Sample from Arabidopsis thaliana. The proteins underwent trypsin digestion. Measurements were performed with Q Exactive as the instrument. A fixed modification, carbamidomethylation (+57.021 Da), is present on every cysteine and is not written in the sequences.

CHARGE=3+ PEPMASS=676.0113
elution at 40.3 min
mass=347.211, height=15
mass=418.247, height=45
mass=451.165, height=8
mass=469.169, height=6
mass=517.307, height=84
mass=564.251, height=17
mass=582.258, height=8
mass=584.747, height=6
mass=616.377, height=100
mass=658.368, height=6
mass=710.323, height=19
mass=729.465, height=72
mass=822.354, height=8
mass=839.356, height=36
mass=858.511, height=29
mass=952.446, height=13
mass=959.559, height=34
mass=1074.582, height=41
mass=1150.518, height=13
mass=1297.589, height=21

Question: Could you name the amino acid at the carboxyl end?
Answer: R, arginine.

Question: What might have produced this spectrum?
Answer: M(ox)FSSIQELDTEIVVATAR
Certainty: 0.99
Alternatives: none

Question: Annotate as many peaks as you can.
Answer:
- y4+, 418.247
- b4-H2O+, 451.165
- b4+, 469.169
- y5+, 517.307
- b5-H2O+, 564.251
- b5+, 582.258
- y6+, 616.377
- b6+, 710.323
- y7+, 729.465
- b7+, 839.356
- y8+, 858.511
- b8+, 952.446
- y9+, 959.559
- y10+, 1074.582
- b10-H2O+, 1150.518

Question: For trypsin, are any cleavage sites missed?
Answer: Missed cleavages: none.

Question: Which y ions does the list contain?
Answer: y4, y5, y6, y7, y8, y9 and y10.

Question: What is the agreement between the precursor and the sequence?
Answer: Error +1.6 ppm vs. calculated m/z 676.0102.